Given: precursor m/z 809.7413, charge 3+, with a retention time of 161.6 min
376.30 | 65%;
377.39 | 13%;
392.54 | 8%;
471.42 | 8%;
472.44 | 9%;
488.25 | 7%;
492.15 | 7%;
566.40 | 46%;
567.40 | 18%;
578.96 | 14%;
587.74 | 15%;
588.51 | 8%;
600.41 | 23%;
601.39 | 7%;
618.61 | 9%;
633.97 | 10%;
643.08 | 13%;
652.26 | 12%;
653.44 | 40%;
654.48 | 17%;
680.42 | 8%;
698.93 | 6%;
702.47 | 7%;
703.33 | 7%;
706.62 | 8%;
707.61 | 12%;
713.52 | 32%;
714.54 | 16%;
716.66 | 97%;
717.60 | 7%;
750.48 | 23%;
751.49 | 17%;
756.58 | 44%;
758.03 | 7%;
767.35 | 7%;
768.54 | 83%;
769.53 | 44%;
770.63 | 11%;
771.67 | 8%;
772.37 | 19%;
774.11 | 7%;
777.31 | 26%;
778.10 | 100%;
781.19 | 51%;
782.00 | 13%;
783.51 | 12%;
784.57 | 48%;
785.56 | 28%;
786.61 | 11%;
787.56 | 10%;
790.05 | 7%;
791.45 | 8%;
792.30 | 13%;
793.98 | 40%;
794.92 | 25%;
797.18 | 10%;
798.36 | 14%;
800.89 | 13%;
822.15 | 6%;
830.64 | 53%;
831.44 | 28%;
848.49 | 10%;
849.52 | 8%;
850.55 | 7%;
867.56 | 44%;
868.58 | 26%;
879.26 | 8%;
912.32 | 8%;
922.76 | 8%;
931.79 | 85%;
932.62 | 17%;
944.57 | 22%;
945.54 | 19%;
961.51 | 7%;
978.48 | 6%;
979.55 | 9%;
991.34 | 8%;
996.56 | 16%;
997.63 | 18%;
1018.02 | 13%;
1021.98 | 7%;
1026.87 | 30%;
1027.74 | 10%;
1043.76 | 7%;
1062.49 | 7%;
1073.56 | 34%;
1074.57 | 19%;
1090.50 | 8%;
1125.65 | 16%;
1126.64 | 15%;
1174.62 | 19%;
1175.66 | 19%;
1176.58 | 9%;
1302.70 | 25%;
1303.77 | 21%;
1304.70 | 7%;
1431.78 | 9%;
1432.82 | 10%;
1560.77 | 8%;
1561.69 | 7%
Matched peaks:
  376.30 y1+ +K[TMT6plex]
  566.40 y2+ +W[Trp->Kynurenin]
  653.44 y3+ +S
  768.54 y4+ +D
  867.56 y5+ +V
  996.56 y6+ +E
  1125.65 y7+ +E
  471.42 b2+ +[TMT6plex]-QL
  600.41 b3+ +E
  713.52 b4+ +L
  784.57 b5+ +A
  944.57 b6+ +C[Carbamidomethyl]
  1073.56 b7+ +E
  1174.62 b8+ +T
  1302.70 b9+ +Q
  1431.78 b10+ +E
  716.66 b10++
  1560.77 b11+ +E
  781.19 b11++
  830.64 b12++ +V
  931.79 b14++ +DS
  750.48 y4-H2O+
  578.96 b8-H2O++
  643.08 b9-H2O++
  707.61 b10-H2O++
  756.58 a5+
  377.39 y1+ iso1
  567.40 y2+ iso1
  601.39 b3+ iso1
  654.48 y3+ iso1
  714.54 b4+ iso1
  769.53 y4+ iso1
  785.56 b5+ iso1
  868.58 y5+ iso1
  1074.57 b7+ iso1
  1303.77 b9+ iso1
  1432.82 b10+ iso1
  1561.69 b11+ iso1
Peptide call: [TMT6plex]-QLELAC[Carbamidomethyl]ETQEEVDSW[Trp->Kynurenin]K[TMT6plex]
Match confidence: 90%
Other possibilities: none found
Modified residues: a TMT 6/10/11-plex tag on the N-terminus, carbamidomethylation on C6, oxidation to kynurenine on W15 and a TMT 6/10/11-plex tag on K16; Chemical formula: C98[13C]8H169N23[15N]2O37S; Monoisotopic mass: 2426.2041 Da; Mass error: -0.8 ppm; Share of listed intensity explained: 59%; Neutral mass: 2426.202 Da; Order not shown by the fragments: Q1-L2

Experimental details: Biological source: Mus musculus. Proteins were digested with trypsin. Which instrument and fragmentation? Orbitrap Fusion Lumos and CID. Fragment m/z values are accurate only to about 0.5.